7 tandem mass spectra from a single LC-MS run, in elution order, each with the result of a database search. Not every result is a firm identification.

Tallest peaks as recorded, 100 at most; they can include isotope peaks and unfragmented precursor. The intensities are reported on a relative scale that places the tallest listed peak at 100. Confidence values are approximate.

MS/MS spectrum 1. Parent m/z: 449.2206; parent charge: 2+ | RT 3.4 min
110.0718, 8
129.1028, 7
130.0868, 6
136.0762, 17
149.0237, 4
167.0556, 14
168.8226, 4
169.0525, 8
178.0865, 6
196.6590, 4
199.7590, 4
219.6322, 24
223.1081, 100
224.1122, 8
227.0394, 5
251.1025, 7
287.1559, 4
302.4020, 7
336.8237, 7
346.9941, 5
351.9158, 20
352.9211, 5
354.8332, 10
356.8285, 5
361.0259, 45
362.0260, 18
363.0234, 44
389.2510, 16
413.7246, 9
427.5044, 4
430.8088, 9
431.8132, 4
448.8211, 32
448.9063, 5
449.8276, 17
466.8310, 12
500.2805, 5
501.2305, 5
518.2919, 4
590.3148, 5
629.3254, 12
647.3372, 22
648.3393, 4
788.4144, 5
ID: unknown

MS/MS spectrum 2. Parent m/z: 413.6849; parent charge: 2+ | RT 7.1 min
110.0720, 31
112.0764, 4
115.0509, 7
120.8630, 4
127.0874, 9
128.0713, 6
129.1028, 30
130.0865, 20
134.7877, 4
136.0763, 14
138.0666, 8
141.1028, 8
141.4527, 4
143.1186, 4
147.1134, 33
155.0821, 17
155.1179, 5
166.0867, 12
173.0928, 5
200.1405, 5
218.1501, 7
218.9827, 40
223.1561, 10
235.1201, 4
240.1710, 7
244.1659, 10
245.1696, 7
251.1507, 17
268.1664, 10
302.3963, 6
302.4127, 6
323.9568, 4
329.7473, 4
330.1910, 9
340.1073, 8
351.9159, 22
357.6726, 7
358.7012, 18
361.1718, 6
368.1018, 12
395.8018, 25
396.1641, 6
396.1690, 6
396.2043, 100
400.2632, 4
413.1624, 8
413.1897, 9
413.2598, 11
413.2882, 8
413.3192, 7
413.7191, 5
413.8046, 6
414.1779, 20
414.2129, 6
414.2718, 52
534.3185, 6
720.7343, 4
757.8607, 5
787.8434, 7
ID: no reliable match

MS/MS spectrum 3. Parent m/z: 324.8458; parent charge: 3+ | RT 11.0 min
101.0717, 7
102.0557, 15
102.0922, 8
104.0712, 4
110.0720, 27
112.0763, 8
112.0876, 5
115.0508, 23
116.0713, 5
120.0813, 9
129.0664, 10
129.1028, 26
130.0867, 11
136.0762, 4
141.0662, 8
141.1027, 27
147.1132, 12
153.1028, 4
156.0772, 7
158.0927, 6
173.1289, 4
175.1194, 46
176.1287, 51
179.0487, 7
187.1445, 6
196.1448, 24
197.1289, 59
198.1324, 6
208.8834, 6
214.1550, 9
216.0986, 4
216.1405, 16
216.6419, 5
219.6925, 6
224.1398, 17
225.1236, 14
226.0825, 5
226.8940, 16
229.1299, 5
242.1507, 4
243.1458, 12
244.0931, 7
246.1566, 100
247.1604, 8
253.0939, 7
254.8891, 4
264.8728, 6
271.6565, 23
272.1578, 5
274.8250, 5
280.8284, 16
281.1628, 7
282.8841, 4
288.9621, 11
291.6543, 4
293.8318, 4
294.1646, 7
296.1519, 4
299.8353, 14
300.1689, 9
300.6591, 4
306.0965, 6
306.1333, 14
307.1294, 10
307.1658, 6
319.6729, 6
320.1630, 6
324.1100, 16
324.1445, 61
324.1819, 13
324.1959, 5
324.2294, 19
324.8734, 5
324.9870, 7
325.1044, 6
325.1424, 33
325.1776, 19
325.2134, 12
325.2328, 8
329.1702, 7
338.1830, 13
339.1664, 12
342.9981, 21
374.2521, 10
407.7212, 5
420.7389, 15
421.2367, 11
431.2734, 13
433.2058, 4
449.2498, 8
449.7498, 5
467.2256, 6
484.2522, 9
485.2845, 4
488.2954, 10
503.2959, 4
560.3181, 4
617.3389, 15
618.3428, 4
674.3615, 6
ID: QLNEK(gg)AR, probability 90%
PTMs: a diglycine remnant of ubiquitin on K5; Molecular formula: C39H69N15O14
Peaks accounted for:
175.12	y1
246.16	y2
488.30	y3
617.34	y4
242.15	b2
158.09	y1-NH3
229.13	y2-NH3
300.66	y4-NH3(2+)
224.14	b2-H2O
225.12	b2-NH3
338.18	b3-H2O
339.17	b3-NH3
467.23	b4-H2O
101.07	a1
214.16	a2
102.06	immonium E
112.09	immonium R-NH3
247.16	y2+i
618.34	y4+i

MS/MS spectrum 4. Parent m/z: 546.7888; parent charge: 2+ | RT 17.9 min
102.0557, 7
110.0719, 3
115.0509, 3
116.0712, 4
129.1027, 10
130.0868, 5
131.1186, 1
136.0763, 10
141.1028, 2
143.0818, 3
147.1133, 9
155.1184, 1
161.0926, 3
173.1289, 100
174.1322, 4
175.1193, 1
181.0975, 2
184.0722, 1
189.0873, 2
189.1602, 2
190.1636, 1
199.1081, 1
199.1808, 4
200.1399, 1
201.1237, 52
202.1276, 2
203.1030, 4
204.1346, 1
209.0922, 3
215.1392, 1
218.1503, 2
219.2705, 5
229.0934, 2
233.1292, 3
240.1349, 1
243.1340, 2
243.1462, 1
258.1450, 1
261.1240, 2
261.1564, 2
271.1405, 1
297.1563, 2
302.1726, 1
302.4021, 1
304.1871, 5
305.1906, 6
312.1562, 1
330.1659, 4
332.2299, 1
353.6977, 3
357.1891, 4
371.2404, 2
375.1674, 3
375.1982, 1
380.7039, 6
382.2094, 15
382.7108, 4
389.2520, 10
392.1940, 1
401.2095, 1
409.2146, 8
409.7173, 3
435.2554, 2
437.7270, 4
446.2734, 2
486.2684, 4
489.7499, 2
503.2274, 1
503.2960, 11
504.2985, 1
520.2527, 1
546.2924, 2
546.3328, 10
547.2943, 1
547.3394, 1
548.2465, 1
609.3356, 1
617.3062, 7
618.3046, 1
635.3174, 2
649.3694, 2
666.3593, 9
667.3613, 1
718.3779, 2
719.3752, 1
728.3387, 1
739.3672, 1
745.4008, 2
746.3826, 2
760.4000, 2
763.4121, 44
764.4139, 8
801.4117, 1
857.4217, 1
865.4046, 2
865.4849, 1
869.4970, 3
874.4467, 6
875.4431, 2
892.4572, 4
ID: SLEPYNK(gg)K, probability 95%
PTMs: a diglycine remnant of ubiquitin on K7; Molecular formula: C48H77N13O16
Peaks accounted for:
147.11	y1
389.25	y2
503.30	y3
666.36	y4
763.41	y5
382.21	y5(2+)
892.46	y6
201.12	b2
330.17	b3
129.10	y1-H2O
130.09	y1-NH3
371.24	y2-H2O
486.27	y3-NH3
746.38	y5-NH3
874.45	y6-H2O
437.73	y6-H2O(2+)
312.16	b3-H2O
173.13	a2
302.17	a3
215.14	int(LE-CO)
233.13	int(PY-CO)
243.13	int(LE)
261.12	int(PY)
357.19	int(NK(gg))
375.17	int(PYN)
520.25	int(YNK(gg))
617.31	int(PYNK(gg))
102.06	immonium E
136.08	immonium Y
174.13	a2+i
202.13	b2+i
382.71	y5(2+)+i
504.30	y3+i
618.30	int(PYNK(gg))+i
667.36	y4+i
764.41	y5+i
875.44	y6-H2O+i

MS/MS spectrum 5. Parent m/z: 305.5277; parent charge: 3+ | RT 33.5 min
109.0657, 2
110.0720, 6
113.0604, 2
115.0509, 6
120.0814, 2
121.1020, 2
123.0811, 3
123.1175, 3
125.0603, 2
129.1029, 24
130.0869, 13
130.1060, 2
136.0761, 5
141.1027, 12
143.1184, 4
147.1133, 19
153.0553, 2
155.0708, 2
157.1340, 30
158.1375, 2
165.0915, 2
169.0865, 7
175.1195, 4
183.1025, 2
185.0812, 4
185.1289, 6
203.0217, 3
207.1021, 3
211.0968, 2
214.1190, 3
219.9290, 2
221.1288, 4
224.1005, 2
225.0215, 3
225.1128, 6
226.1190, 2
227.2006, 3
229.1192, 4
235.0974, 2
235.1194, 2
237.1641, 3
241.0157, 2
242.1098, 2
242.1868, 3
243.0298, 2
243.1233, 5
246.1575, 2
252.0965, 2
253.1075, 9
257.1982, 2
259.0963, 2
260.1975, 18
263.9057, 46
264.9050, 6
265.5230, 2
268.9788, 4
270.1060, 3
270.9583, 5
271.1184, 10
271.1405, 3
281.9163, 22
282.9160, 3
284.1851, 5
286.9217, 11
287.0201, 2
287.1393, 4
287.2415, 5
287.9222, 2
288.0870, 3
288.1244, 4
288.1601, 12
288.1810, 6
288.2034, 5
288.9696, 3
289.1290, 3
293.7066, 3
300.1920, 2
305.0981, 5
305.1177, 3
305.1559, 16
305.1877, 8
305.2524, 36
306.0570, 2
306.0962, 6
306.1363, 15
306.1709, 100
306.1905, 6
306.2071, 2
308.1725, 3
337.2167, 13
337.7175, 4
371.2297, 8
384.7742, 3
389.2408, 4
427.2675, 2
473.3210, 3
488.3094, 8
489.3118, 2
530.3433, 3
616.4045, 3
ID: NALKDLLK, probability 65%
Peaks accounted for:
147.11	y1
260.20	y2
488.31	y4
616.40	y5
427.27	b4
129.10	y1-H2O
130.09	y1-NH3
242.19	y2-H2O
300.19	y5-NH3(2+)
130.11	y1-H2O+i
489.31	y4+i

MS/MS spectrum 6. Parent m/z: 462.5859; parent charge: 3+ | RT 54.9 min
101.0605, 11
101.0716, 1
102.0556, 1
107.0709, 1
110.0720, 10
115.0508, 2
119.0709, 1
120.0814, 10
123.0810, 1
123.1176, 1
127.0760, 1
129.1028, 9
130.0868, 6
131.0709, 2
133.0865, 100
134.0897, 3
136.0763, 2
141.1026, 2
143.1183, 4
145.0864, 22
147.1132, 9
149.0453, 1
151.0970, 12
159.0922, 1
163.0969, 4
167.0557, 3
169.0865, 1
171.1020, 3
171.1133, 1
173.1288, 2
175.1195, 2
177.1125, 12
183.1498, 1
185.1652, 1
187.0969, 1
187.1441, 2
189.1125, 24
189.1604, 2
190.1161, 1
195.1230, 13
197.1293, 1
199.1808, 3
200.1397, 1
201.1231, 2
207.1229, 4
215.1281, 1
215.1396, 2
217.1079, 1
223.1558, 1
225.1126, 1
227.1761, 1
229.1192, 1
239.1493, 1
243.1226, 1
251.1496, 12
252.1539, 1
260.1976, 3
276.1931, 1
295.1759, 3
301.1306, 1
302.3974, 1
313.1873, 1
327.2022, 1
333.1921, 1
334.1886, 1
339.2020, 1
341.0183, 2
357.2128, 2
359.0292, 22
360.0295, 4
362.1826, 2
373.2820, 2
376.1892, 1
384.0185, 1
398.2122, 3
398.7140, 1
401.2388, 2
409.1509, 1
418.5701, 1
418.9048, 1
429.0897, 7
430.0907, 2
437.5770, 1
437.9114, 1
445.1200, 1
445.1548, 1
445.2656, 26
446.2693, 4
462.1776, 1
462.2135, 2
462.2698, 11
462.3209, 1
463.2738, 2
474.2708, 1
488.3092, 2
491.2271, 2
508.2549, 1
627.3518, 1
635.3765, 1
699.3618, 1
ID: ELHEK(gg)FDLLK, probability 85%
PTMs: a diglycine remnant of ubiquitin on K5; Molecular formula: C63H100N16O19
Peaks accounted for:
147.11	y1
260.20	y2
373.28	y3
187.14	y3(2+)
488.31	y4
635.38	y5
376.19	b5(2+)
129.10	y1-H2O
130.09	y1-NH3
362.18	b3-H2O
491.23	b4-H2O
102.06	a1
215.14	a2
110.07	immonium H
120.08	immonium F

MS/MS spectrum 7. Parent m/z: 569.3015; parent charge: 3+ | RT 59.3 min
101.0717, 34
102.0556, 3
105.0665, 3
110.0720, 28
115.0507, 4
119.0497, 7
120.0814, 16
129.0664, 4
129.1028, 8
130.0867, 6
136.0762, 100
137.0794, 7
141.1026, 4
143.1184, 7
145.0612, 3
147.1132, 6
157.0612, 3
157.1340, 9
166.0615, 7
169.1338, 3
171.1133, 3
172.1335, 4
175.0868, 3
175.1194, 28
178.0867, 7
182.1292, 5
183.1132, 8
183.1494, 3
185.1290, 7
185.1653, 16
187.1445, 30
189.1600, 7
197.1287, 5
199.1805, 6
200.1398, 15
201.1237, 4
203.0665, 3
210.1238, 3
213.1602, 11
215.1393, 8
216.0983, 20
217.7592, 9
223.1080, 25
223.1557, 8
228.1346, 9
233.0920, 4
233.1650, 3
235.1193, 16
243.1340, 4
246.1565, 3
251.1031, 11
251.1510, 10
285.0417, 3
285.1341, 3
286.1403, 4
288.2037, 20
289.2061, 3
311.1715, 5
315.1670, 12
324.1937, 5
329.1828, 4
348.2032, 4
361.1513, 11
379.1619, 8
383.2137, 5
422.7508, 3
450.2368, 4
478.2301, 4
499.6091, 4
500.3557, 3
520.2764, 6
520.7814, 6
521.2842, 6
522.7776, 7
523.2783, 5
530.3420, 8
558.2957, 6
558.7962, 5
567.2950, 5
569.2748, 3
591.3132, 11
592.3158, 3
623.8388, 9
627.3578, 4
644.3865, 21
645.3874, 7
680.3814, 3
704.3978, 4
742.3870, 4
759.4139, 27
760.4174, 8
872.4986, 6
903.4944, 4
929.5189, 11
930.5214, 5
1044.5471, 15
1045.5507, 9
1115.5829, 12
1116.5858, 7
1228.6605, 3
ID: no confident match

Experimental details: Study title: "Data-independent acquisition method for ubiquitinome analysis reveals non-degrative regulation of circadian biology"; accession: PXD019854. Sample organism: Homo sapiens. Conditions of this sample: strain: U2OS; material: cells; treatment: MG132 (proteasome inhibitor); dose: 10 µM; time: 4 h; medium: DMEM with 10% fetal bovine serum; extract: diGly (K-ε-GG) antibody enrichment; fraction: pool P2. Proteins were proteolysed with trypsin. MS instrument: Q Exactive | fragmentation: HCD.